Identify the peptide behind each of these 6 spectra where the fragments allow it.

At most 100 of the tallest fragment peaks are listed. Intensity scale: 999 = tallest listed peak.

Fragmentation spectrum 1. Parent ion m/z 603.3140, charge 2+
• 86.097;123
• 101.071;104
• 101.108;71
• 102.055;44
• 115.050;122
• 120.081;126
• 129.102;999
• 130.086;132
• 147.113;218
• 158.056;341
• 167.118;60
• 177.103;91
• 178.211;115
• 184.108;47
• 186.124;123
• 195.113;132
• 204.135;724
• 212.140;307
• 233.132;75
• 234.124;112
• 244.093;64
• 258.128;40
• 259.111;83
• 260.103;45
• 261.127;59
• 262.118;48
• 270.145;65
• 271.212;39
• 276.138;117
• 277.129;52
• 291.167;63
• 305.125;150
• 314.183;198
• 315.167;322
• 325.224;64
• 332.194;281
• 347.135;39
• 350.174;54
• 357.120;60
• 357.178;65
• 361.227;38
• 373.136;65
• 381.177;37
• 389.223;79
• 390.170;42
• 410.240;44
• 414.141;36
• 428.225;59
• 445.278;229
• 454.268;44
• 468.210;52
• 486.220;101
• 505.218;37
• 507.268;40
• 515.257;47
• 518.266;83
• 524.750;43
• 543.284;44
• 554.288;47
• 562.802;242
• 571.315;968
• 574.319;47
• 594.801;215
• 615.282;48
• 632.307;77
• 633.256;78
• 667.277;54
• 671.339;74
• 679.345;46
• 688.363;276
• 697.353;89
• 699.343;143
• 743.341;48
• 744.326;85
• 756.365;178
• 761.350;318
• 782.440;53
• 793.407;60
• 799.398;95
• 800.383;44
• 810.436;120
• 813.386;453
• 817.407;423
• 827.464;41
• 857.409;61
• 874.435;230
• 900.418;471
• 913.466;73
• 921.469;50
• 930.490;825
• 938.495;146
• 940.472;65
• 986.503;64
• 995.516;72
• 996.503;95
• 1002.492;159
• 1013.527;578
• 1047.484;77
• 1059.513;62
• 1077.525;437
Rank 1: KM[Oxidation]IENELQGK (secure, 99%)
Share of listed intensity explained: 71%
Stretches of unproven order: none
Fragment ions:
mz,ion
86.10,immonium L/I
101.07,immonium Q
101.11,a1
102.06,immonium E
129.10,y1-18
130.09,y1-17
147.11,y1
186.12,y2-18
204.14,y2
212.14,b2-64
233.13,internal M[Oxidation]I-28
244.09,internal EN
258.13,b2-18
259.11,b2-17
261.13,internal M[Oxidation]I
276.14,b2
314.18,y3-18
315.17,y3-17
325.22,b3-64
332.19,y3
357.18,internal IEN
361.23,a3
373.14,internal ENE
381.18,b6^2
389.22,b3
390.17,internal M[Oxidation]IE
445.28,y4
454.27,b4-64
486.22,internal IENE
518.27,b4
571.32,parent-64^2
574.32,y5
594.80,parent-17^2
615.28,b5-17
632.31,b5
671.34,y6-17
688.36,y6
697.35,b6-64
743.34,b6-18
744.33,b6-17
761.35,b6
799.40,y7-18
800.38,y7-17
810.44,b7-64
817.41,y7
857.41,b7-17
874.44,b7
913.47,y8-17
930.49,y8
938.50,b8-64
995.52,b9-64
1002.49,b8
1013.53,y9-64
1059.51,b9
1077.53,y9

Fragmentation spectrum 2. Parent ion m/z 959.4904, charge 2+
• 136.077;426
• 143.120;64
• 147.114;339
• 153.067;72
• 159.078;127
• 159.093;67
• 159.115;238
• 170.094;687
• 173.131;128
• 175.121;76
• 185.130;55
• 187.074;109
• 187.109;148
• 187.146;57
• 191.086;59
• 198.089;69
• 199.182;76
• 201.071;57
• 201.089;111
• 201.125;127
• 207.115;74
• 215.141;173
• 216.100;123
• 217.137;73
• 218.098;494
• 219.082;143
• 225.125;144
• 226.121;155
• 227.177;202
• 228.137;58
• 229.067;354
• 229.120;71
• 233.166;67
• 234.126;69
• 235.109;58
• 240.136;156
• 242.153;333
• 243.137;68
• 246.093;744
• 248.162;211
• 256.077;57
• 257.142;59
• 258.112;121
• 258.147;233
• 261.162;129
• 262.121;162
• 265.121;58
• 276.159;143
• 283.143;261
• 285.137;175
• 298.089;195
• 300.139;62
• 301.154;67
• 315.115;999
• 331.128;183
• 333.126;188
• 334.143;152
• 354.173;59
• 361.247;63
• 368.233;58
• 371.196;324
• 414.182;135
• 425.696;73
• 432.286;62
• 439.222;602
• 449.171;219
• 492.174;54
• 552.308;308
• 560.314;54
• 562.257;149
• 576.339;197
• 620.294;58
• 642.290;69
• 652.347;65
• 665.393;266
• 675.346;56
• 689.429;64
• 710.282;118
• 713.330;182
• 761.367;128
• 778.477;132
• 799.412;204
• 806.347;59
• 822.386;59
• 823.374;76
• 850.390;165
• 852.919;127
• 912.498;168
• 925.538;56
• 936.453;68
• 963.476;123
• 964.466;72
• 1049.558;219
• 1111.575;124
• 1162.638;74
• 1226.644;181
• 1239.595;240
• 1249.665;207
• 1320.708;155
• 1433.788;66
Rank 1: not identified

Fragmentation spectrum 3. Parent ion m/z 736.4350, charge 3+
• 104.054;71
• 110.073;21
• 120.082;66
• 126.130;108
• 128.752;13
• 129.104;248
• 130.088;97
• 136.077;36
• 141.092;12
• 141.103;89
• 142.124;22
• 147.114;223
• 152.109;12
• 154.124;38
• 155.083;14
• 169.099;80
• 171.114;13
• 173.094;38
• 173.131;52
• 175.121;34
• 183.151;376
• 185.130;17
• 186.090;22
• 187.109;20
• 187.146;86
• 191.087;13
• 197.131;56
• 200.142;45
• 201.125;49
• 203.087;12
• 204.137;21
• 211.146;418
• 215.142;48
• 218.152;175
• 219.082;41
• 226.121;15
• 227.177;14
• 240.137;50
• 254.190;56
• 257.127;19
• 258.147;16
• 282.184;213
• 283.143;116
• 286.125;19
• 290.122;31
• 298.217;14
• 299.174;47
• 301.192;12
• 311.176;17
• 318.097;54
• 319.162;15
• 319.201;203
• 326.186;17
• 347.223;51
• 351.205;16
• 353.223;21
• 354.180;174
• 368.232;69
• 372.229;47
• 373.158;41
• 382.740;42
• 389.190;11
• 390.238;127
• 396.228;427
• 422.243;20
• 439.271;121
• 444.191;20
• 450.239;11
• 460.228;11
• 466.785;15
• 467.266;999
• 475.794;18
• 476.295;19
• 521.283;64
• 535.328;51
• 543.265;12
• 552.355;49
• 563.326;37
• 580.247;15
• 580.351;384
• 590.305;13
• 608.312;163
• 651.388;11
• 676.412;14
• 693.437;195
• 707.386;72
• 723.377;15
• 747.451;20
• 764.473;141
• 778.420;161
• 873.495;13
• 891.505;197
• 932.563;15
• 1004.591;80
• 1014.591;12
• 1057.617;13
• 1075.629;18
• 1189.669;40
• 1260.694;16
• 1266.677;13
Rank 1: none found

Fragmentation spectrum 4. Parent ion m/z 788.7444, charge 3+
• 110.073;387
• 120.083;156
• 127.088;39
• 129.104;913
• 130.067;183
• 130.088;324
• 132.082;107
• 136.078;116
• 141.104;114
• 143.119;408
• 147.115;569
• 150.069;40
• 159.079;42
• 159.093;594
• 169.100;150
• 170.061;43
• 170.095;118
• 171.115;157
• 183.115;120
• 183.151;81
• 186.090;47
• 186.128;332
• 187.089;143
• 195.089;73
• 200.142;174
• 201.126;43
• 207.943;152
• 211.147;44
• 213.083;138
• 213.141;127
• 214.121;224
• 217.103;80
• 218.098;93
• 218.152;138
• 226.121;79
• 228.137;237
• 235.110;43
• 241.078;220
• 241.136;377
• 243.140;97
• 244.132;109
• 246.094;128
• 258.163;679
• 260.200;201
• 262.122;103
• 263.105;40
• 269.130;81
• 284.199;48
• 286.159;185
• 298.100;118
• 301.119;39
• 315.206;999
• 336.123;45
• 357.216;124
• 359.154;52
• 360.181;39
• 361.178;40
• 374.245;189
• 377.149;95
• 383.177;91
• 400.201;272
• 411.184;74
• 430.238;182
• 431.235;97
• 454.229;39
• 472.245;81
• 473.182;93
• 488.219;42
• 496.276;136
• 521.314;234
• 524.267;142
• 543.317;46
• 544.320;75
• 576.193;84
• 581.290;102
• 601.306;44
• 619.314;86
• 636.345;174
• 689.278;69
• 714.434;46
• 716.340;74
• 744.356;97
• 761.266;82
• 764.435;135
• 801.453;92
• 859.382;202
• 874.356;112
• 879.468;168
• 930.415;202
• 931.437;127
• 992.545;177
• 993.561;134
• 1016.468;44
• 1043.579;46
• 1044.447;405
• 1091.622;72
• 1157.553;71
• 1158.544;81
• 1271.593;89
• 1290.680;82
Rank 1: LIC[Carbamidomethyl]HGYDANLNVLDKDFNLK picked at isotope +2 (probable, 95%)
Share of listed intensity explained: 41%
Stretches of unproven order: L1-H4
Fragment ions:
mz,ion
110.07,immonium H
120.08,immonium F
129.10,y1-18
130.09,y1-17
136.08,immonium Y
147.12,y1
260.20,y2
301.12,internal DAN
336.12,internal GYD
357.22,y3-17
359.15,internal DKD
374.25,y3
377.15,internal DFN
411.18,internal IC[Carbamidomethyl]H
431.24,y7-18^2
472.25,internal LDKD
473.18,internal HGYD
496.28,a4
521.31,y4
524.27,b4
581.29,b5
619.31,y5-17
636.35,y5
744.36,b6
764.44,y6
859.38,b7
879.47,y7
930.42,b8
992.55,y8
993.56,y8 13C
1016.47,a9
1044.45,b9
1091.62,y9
1157.55,b10
1158.54,b10 13C
1271.59,b11

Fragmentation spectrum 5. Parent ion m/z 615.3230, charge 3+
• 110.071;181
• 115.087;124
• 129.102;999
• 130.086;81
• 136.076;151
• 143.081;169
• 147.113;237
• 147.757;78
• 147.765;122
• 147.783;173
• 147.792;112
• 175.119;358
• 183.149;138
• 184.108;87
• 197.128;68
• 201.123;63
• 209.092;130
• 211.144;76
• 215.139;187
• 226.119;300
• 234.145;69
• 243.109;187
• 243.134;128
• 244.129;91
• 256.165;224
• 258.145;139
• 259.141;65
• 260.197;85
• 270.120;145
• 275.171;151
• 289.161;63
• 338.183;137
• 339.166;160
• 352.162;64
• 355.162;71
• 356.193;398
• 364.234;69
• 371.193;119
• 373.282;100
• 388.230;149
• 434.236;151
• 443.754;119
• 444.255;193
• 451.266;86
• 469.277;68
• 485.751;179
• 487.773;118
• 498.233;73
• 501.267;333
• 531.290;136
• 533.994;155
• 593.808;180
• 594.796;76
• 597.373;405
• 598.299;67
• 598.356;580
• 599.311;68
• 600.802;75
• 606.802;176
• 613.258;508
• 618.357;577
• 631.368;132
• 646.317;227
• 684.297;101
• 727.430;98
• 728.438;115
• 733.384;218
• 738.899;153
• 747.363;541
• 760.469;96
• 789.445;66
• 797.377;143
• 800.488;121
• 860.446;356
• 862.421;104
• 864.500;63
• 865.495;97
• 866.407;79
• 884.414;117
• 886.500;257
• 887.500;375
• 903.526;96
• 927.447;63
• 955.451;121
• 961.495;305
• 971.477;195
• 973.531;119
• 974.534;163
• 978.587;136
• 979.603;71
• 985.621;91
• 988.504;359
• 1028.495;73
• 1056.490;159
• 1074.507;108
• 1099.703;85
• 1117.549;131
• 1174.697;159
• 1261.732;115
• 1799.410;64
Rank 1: [Acetyl]-SIQIEIEQLTDEINR picked at isotope +1 (secure, 99%)
Share of listed intensity explained: 18%
Stretches of unproven order: S1-I2, I4-I6, E12-I13
Fragment ions:
mz,ion
175.12,y1
215.14,a2
243.13,b2
289.16,y2
371.19,b3
485.75,y8-18^2
531.29,y4
646.32,y5
747.36,y6
860.45,y7
971.48,y8-17
988.50,y8
1117.55,y9

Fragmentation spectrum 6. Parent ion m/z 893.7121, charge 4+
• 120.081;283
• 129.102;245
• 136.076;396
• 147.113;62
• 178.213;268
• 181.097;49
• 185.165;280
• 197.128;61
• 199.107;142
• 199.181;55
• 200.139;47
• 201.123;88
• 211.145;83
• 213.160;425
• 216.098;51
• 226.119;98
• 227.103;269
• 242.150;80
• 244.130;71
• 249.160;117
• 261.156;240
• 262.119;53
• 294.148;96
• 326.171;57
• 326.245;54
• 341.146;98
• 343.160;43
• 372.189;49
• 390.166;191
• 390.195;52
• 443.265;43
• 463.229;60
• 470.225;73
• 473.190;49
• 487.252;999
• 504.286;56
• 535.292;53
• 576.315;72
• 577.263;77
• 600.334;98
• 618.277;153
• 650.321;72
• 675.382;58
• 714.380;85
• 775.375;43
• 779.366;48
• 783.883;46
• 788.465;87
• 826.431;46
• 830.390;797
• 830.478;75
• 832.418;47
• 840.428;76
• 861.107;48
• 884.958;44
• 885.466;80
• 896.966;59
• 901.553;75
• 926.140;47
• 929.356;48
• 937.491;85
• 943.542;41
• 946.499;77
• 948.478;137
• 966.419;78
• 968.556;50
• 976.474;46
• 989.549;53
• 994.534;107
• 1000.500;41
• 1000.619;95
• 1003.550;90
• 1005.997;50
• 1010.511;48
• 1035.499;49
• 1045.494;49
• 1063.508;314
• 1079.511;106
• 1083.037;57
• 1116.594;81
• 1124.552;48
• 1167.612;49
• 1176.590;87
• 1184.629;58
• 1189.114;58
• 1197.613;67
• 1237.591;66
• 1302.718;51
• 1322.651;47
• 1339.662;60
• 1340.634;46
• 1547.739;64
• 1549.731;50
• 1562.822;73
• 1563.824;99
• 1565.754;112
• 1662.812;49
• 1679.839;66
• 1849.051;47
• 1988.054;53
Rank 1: no confident match

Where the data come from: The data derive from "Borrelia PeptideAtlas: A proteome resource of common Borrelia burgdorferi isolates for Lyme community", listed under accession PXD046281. The analysed material came from Borreliella burgdorferi. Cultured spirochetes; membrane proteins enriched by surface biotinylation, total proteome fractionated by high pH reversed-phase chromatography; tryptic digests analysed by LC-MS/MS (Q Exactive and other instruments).